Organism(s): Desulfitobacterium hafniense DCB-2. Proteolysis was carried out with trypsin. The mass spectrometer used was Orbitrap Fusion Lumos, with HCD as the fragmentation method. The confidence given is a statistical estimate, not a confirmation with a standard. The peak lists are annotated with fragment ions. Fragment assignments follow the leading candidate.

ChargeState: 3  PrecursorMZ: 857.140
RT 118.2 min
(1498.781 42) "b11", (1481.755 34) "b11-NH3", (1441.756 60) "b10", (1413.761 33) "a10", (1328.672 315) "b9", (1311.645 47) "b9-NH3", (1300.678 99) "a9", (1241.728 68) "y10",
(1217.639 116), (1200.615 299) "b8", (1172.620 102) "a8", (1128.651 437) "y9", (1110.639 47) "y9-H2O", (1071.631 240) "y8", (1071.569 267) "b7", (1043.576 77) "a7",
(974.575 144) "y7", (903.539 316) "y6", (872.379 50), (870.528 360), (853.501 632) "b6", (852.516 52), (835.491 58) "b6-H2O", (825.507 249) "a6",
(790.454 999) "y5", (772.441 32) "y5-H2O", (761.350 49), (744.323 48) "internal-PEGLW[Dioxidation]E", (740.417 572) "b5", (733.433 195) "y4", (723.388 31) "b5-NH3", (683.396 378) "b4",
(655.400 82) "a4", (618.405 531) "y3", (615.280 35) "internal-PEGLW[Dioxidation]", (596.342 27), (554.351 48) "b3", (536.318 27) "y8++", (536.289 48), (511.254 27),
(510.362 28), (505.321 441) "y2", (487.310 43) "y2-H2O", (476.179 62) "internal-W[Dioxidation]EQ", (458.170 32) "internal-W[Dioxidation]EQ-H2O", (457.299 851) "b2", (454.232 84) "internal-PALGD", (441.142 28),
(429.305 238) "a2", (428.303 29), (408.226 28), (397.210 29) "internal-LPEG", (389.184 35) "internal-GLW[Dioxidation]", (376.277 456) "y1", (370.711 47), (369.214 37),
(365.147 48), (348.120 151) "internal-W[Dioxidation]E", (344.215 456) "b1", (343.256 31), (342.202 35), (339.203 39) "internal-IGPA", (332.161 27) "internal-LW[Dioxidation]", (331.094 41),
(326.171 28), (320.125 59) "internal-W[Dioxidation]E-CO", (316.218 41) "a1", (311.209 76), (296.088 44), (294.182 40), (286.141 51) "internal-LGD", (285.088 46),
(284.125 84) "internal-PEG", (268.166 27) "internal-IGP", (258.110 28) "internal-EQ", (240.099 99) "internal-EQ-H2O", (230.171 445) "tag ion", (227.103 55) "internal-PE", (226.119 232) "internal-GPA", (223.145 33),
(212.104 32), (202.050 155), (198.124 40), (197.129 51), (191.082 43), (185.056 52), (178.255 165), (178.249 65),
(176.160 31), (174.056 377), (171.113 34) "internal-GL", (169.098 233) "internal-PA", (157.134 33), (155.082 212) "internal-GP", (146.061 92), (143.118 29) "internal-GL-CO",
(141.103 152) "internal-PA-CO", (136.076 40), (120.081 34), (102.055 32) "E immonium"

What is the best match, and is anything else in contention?
[TMT6plex]-NLPEGLW[Dioxidation]EQIGPALGDIEK[TMT6plex] [0.90]

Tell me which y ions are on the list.
y1, y2, y3, y4, y5, y6, y7, y8, y9 and y10.

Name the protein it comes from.
Pyruvate, phosphate dikinase (Dhaf_4251, B8FUI7), residues 57 to 75.

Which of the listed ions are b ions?
b1, b2, b3, b4, b5, b6, b7, b8, b9, b10 and b11.